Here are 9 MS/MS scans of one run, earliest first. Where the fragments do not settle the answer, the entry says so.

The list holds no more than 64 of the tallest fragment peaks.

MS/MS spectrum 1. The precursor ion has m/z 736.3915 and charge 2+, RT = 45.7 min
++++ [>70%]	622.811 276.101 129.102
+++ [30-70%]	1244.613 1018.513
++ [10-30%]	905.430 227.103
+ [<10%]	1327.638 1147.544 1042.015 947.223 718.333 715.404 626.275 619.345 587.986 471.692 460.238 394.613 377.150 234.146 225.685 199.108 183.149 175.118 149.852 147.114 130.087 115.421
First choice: KVPEIGNN(deam)GTQVSK
ID confidence: 0.85
Also possible: KVPEIGN(deam)NGTQVSK 0.10
The peaks do not settle the modification site.
Monoisotopic mass: 1470.7678 Da | Matched intensity: 64% | Bond coverage: 7 of 13 | Taxon: Mus musculus
Interpreted peaks, assuming the first:
129.10 → y1-H2O
130.09 → y1-NH3
147.11 → y1
199.11 → internal PE-CO
227.10 → internal PE
234.15 → y2
619.35 → y6
622.81 → y12(2+)
626.28 → internal PEIGNN(deam)
905.43 → y9
1018.51 → y10
1147.54 → y11
1244.61 → y12

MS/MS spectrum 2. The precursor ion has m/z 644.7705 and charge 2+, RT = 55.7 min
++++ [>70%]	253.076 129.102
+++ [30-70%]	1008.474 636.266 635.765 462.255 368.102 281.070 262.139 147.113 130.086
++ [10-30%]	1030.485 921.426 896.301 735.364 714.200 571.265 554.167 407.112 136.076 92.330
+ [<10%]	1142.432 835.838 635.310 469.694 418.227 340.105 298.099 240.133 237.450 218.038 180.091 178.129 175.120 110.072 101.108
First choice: C(pyrocam)HSGEC(cam)ISLDK
ID confidence: 0.75
Interpreted peaks:
101.11 → imm(K)
110.07 → imm(H)
129.10 → y1-H2O
130.09 → y1-NH3
147.11 → y1
253.08 → a2
262.14 → y2
281.07 → b2
340.11 → a3
368.10 → b3
407.11 → b4-H2O
462.26 → y4
554.17 → b5
635.77 → precursor-H2O(2+)
636.27 → precursor-H2O(2+) isotope
714.20 → b6
735.36 → y6
896.30 → b8-H2O
921.43 → y8
1008.47 → y9
1142.43 → b10

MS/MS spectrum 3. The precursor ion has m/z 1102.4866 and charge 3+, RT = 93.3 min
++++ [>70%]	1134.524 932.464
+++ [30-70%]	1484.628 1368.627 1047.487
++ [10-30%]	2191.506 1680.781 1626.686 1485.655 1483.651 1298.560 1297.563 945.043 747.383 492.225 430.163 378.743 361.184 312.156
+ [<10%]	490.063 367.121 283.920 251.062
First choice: EEGNPVASMGHSEAETPVDAYSN(deam)GQAALMGER
ID confidence: 0.90
Monoisotopic mass: 3304.4248 Da | Matched intensity: 67% | Bond coverage: 10 of 31 | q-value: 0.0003 | Taxon: Mus musculus
Interpreted peaks:
312.16 → internal PVD
361.18 → y3
430.16 → b4
492.23 → y4
747.38 → y7
932.46 → y9
1047.49 → y10
1134.52 → y11
1368.63 → y13
1483.65 → y14
1626.69 → b16

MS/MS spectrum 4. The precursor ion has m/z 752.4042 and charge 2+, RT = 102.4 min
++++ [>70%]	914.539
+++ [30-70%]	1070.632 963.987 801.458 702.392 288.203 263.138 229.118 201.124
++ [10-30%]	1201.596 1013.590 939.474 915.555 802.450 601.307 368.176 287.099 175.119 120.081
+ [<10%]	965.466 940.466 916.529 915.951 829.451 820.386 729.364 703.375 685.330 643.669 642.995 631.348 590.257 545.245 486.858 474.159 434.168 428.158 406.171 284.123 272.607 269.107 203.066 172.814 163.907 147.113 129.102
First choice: N(deam)GNFGVLVATNVAAR
ID confidence: 0.85
Also possible: NGN(deam)FGVLVATNVAAR 0.10
The peaks do not settle the modification site.
Monoisotopic mass: 1502.7841 Da | Matched intensity: 41% | Bond coverage: 7 of 14 | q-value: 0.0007 | Taxon: Mus musculus
Interpreted peaks, assuming the first:
120.08 → imm(F)
175.12 → y1
287.10 → b3
406.17 → a4
434.17 → b4
474.16 → b5-NH3
590.26 → b6
631.35 → y6
685.33 → b7-H2O
702.39 → y7
801.46 → y8
914.54 → y9
1070.63 → y11

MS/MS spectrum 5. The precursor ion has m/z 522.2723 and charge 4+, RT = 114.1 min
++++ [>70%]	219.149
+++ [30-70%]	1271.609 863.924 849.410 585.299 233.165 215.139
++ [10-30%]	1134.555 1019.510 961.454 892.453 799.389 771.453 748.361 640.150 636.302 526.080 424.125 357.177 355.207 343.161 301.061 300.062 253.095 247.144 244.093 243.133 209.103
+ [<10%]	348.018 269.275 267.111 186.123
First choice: VFLENVIHDAVTYTEHAK
ID confidence: 0.75
Interpreted peaks:
209.10 → internal HA
215.14 → internal LE-CO
219.15 → a2
243.13 → internal LE
244.09 → internal EN
247.14 → b2
253.10 → internal HD
267.11 → internal EH
343.16 → internal ENV
355.21 → y3
357.18 → internal LEN
585.30 → y5
636.30 → y11(2+)
748.36 → y6
799.39 → y14(2+)
849.41 → y7
863.92 → y15(2+)
1019.51 → y9
1134.56 → y10
1271.61 → y11

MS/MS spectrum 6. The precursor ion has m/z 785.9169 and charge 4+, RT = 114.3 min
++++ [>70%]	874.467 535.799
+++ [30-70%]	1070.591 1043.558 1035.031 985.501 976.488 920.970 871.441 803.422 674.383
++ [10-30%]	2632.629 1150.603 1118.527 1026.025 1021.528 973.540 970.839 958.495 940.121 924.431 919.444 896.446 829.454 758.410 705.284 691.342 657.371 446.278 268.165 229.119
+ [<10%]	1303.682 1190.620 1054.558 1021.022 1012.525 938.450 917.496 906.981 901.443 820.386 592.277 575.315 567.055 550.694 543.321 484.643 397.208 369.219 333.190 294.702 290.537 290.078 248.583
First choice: EVPLDHEVLLQC(cam)RPPEGVPVAEVEWLK at M+2
ID confidence: 0.90
Monoisotopic mass: 3137.6220 Da | Matched intensity: 62% | Bond coverage: 12 of 26 | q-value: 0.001 | Taxon: Mus musculus
Interpreted peaks:
229.12 → b2
268.17 → internal PVA
397.21 → internal PVAE
446.28 → y3
535.80 → y9(2+)
575.32 → y4
592.28 → internal PLDHE
657.37 → y5-NH3
674.38 → y5
691.34 → b6
803.42 → y6
820.39 → b7
874.47 → y7
901.44 → b8-H2O
919.44 → b8
970.84 → y25(3+)
973.54 → y8
976.49 → b17-H2O(2+)
985.50 → b17(2+)
1026.03 → b18-H2O(2+)
1035.03 → b18(2+)
1070.59 → y9

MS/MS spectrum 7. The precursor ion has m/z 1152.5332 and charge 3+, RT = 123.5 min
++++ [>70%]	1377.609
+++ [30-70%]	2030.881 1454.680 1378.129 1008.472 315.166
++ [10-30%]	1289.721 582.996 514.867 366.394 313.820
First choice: NSILC(cam)LPVDSDDLPLC(cam)STPMMSPDHLQGDAR at M+1
ID confidence: 0.60
Interpreted peaks:
315.17 → b3
1008.47 → y9
1377.61 → y25(2+)
1454.68 → y13

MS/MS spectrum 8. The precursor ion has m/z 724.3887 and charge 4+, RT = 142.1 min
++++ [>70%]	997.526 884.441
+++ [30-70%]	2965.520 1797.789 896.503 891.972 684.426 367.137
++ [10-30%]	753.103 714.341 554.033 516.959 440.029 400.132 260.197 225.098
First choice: KPTDLDVDLLGSLLSSHGFPDPDLVLK at M+3
ID confidence: 0.60
Interpreted peaks:
225.10 → internal SH
260.20 → y2
684.43 → y6
884.44 → b8
896.50 → y8
997.53 → b9

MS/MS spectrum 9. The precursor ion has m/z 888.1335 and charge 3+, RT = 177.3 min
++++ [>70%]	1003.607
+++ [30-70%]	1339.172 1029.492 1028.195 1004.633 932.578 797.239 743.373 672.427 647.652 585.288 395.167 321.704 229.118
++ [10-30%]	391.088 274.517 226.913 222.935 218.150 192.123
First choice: LDEAGVTDEVLDAAMQAFILEVIAK at M+1
ID confidence: 0.90
Monoisotopic mass: 2660.3619 Da | Matched intensity: 42% | Bond coverage: 6 of 24 | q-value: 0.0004 | Taxon: Mus musculus
Interpreted peaks:
218.15 → y2
229.12 → b2
585.29 → b6
672.43 → y6
932.58 → y8
1003.61 → y9

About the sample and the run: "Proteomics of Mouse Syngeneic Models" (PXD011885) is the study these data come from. The origin of the sample is Mus musculus. The sample: strain: LLCsr; tumor type: lung cancer; extract: membrane-enriched fraction. Digest: trypsin. Acquired on Q Exactive with HCD.